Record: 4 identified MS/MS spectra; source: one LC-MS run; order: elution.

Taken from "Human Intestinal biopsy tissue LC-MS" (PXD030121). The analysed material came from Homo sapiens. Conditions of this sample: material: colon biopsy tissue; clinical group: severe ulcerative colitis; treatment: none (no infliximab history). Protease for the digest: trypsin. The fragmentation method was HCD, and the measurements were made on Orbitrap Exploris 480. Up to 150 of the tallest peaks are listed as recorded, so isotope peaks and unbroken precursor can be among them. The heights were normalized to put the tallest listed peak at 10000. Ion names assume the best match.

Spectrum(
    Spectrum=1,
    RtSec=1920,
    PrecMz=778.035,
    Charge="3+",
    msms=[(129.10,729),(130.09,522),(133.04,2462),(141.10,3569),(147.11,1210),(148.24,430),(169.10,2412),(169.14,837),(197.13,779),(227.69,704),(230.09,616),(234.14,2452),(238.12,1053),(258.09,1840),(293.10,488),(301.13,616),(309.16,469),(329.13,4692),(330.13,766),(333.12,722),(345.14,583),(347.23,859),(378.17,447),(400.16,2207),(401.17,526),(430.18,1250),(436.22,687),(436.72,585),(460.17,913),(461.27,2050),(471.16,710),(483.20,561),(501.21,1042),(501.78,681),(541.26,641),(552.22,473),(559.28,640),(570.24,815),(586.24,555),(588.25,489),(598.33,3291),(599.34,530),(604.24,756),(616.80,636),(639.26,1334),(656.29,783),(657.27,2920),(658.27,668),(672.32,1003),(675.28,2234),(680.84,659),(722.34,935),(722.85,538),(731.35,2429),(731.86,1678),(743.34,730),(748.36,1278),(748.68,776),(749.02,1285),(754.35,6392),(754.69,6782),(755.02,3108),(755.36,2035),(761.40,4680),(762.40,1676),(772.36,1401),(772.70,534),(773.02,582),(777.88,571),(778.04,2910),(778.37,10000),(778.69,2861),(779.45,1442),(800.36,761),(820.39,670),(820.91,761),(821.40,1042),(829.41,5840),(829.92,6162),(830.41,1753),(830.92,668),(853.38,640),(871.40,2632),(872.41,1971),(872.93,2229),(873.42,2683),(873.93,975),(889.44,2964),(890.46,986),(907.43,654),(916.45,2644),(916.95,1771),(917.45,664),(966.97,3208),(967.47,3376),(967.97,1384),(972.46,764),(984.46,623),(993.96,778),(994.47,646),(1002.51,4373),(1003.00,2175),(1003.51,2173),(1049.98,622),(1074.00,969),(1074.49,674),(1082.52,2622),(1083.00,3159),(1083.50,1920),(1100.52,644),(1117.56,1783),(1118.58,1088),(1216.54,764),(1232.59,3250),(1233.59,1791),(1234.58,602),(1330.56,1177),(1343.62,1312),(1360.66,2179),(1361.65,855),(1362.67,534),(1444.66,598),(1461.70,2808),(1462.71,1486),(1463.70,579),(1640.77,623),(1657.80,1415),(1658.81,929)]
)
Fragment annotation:
147.11  y1 +K
234.14  y2 +S
347.23  y3 +L
461.27  y4 +N
598.33  y5 +H
761.40  y6 +Y
889.44  y7 +Q
501.78  y8 2+ +L
1117.56  y9 +D
559.28  y9 2+
1232.59  y10 +D
616.80  y10 2+
1360.66  y11 +Q
1461.70  y12 +T
731.35  y12 2+
1657.80  y14 +PV
829.41  y14 2+
872.93  y15 2+ +S
916.45  y16 2+ +S
966.97  y17 2+ +T
754.35  y20 3+ +PC[+57.0215]A
169.10  b2 +AP
329.13  b3 +C[+57.0215]
400.16  b4 +A
501.21  b5 +T
588.25  b6 +S
675.28  b7 +S
871.40  b9 +PV
1100.52  b11 +TQ
1330.56  b13 +DD
1049.98  b19 2+
129.10  y1-H2O
130.09  y1-NH3
436.22  y7-H2O 2+
1343.62  y11-NH3
672.32  y11-NH3 2+
1444.66  y12-NH3
722.34  y12-H2O 2+
1640.77  y14-NH3
820.91  y14-NH3 2+
907.43  y16-H2O 2+
1074.00  y19-NH3 2+
483.20  b5-H2O
570.24  b6-H2O
657.27  b7-H2O
853.38  b9-H2O
141.10  a2
301.13  a3
772.36  precursor-NH3 3+
169.14  int(PV-CO)
197.13  int(PV)
230.09  int(PC[+57.0215]-CO)
258.09  int(PC[+57.0215])
333.12  int(C[+57.0215]AT)
345.14  int(TQD)
430.18  int(PC[+57.0215]AT)
460.17  int(TQDD)
541.26  int(PVTQD)
604.24  int(PC[+57.0215]ATSS)
656.29  int(PVTQDD)
133.04  immonium C(cam)
330.13  b3 13C
401.17  b4 13C
436.72  y7-H2O 2+ 13C
599.34  y5 13C
658.27  b7-H2O 13C
722.85  y12-H2O 2+ 13C
731.86  y12 2+ 13C
754.69  y20 3+ 13C
755.02  y20 3+ 13C2
755.36  y20 3+ 13C3
762.40  y6 13C
772.70  precursor-NH3 3+ 13C
821.40  y14-NH3 2+ 13C
829.92  y14 2+ 13C
830.41  y14 2+ 13C2
830.92  y14 2+ 13C3
872.41  b9 13C
916.95  y16 2+ 13C
917.45  y16 2+ 13C2
967.47  y17 2+ 13C
967.97  y17 2+ 13C2
1074.49  y19-NH3 2+ 13C
1118.58  y9 13C
1233.59  y10 13C
1361.65  y11 13C
1658.81  y14 13C
Shortlist:
* APC[+57.0215]ATSSPVTQDDLQYHNLSK: 0.85
* PAC[+57.0215]ATSSPVTQDDLQYHNLSK: 0.10
Modified residues: carbamidomethylation on C3 | Molecular formula: C98H154N28O36S | Calculated monoisotopic mass: 2331.0801 Da | Bonds covered: 19 of 20 | Taxon: Homo sapiens | Observed mass: 2331.083 Da | Order not shown by the fragments: P8-V9

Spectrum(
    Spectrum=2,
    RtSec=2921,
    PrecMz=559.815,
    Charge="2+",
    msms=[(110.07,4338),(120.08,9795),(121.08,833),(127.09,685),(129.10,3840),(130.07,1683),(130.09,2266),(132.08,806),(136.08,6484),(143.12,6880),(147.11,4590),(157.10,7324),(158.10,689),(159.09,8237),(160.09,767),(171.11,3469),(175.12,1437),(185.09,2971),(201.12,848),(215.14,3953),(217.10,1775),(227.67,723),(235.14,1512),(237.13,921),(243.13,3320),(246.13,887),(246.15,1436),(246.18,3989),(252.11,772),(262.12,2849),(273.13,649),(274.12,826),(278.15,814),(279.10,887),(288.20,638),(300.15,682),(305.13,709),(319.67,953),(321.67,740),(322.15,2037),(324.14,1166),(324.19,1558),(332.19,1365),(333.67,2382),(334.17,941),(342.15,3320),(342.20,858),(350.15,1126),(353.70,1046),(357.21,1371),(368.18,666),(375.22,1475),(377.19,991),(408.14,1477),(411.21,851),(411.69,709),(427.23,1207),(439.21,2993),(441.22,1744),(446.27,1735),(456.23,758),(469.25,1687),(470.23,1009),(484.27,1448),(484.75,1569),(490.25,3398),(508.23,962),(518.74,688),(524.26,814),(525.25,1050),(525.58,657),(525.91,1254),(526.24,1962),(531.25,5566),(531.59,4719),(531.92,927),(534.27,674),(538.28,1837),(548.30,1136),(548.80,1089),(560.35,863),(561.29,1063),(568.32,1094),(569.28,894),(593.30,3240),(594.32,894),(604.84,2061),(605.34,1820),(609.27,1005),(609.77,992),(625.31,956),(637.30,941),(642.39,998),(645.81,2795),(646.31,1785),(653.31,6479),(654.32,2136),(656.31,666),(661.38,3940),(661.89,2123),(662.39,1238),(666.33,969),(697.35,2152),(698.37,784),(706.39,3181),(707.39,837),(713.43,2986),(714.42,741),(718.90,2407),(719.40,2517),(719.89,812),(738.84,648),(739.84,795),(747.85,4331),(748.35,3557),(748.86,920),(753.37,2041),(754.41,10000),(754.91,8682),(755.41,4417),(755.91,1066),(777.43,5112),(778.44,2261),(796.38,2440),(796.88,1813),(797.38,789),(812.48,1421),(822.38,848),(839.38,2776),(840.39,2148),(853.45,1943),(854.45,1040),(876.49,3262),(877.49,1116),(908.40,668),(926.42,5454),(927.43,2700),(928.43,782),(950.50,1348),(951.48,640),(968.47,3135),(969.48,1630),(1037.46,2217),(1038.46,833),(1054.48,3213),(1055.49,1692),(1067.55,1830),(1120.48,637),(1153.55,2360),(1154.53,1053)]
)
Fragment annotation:
175.12  y1 +R
288.20  y2 +I
446.27  y4 +SA
593.30  y5 +M[+15.9949]
706.39  y6 +L
353.70  y6 2+
777.43  y7 +A
876.49  y8 +V
243.13  b2 +EL
342.20  b3 +V
642.39  y6-CH4SO
713.43  y7-CH4SO
324.19  b3-H2O
215.14  a2
707.39  y6 13C
877.49  y8 13C
Shortlist:
* ELVALM[+15.9949]SAIR: 0.90
Modified residues: oxidation on M6 | Molecular formula: C48H87N13O15S | Calculated monoisotopic mass: 1117.6165 Da | Bonds covered: 7 of 9 | Taxon: Homo sapiens | Observed mass: 1117.615 Da | Order not shown by the fragments: E1-L2, S7-A8
Likely also present: SPGFHVQSWYDEVK (3+, m/z 560.26): y1 147.11, b2 185.09, y2 246.18, y3 375.22, y4 490.25, b5 526.24, y5 653.31, y7 926.42, y8 1054.48, y9 1153.55

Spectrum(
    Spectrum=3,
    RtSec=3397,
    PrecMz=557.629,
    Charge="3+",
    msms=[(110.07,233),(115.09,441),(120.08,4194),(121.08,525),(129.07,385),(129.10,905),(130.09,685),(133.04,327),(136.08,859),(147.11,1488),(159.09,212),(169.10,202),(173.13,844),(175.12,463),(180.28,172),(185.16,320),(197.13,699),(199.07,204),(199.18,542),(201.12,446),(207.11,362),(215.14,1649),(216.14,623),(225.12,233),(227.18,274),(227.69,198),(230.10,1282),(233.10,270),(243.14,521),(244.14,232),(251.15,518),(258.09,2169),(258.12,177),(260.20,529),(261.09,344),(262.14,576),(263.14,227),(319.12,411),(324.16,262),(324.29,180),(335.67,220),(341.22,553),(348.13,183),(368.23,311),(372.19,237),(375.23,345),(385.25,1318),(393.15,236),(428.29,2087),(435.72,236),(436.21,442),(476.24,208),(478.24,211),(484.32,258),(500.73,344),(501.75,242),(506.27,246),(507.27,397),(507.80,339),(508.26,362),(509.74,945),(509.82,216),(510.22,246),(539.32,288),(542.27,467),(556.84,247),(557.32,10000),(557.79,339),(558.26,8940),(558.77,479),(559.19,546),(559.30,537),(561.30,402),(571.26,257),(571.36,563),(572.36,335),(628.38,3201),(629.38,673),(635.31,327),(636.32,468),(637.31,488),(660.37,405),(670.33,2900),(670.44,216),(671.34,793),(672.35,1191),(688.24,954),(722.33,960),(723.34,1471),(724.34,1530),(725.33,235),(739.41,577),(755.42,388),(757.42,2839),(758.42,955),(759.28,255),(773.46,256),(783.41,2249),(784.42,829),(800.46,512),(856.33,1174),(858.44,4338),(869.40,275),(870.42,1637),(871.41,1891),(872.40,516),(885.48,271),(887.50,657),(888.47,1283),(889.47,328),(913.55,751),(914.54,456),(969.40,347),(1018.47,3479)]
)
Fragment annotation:
175.12  y1 +R
385.25  y3 +PI
484.32  y4 +V
571.36  y5 +S
628.38  y6 +G
757.42  y7 +E
888.47  y8 +M
251.15  b2 +HL
542.27  b5 +FSG
670.33  b6 +Q
335.67  b6 2+
783.41  b7 +L
368.23  y3-NH3
739.41  y7-H2O
755.42  a7
110.07  immonium H
120.08  immonium F
121.08  immonium F 13C
572.36  y5 13C
629.38  y6 13C
784.42  b7 13C
889.47  y8 13C
Shortlist:
* HLFSGQLMEGSVPIR: 0.99
Modified residues: none | Molecular formula: C74H119N21O21S | Calculated monoisotopic mass: 1669.8610 Da | Bonds covered: 10 of 14 | Taxon: Homo sapiens | Observed mass: 1669.865 Da | Order not shown by the fragments: H1-L2, F3-G5, P13-I14
Likely also present: LINLVGESLR (2+, m/z 557.33): b2 227.18, b3 341.22, y5 561.30, y6 660.37, y8 887.50

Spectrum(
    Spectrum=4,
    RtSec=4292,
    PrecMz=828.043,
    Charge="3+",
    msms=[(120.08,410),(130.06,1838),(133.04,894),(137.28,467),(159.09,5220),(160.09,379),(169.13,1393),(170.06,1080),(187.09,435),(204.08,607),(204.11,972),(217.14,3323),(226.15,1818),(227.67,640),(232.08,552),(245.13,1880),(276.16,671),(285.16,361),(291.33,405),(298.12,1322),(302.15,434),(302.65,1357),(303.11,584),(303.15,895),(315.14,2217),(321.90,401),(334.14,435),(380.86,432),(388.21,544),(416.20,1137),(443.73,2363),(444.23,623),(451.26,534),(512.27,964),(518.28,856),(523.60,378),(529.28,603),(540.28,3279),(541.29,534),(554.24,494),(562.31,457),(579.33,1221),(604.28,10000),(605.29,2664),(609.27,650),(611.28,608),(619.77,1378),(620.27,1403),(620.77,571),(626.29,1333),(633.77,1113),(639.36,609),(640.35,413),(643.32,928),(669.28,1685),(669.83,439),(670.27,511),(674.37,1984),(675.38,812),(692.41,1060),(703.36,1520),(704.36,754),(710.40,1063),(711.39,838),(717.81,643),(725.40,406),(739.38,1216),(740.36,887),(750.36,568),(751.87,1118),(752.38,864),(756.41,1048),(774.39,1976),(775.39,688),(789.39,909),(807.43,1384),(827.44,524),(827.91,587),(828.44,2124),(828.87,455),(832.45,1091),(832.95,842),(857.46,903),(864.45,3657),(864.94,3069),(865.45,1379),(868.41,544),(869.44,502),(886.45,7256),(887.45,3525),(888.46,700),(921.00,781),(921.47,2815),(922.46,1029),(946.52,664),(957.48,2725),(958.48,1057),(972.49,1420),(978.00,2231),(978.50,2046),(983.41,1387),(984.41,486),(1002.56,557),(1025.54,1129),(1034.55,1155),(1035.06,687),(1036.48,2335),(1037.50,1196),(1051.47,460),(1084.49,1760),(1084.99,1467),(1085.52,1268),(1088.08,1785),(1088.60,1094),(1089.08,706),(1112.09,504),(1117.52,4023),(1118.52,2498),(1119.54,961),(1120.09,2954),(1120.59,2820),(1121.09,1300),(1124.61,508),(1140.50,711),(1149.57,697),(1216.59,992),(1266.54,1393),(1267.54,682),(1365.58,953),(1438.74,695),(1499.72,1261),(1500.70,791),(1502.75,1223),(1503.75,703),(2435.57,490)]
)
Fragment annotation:
276.16  y2 +EK
518.28  y4 +LE
674.37  y6 +GV
789.39  y7 +D
886.45  y8 +P
443.73  y8 2+
957.48  y9 +A
1117.52  y10 +C[+57.0215]
1216.59  y11 +V
1499.72  y13 +PW
750.36  y13 2+
1084.49  y18 2+
315.14  b2 +WQ
983.41  b7
1266.54  b9 +PW
633.77  b9 2+
1365.58  b10 +V
869.44  y8-NH3
298.12  b2-NH3
554.24  int(WETH)
133.04  immonium C(cam)
159.09  immonium W
160.09  immonium W 13C
675.38  y6 13C
887.45  y8 13C
888.46  y8 13C2
958.48  y9 13C
984.41  b7 13C
1084.99  y18 2+ 13C
1118.52  y10 13C
1267.54  b9 13C
Shortlist:
* WQWETHDPWVC[+57.0215]APDGVLEEK: 0.99
Modified residues: carbamidomethylation on C11 | Molecular formula: C113H156N28O34S | Calculated monoisotopic mass: 2481.1059 Da | Bonds covered: 10 of 19 | Taxon: Homo sapiens | Observed mass: 2481.107 Da | Order not shown by the fragments: W1-Q2, W3-D7, P8-W9, G15-V16, L17-E18, E19-K20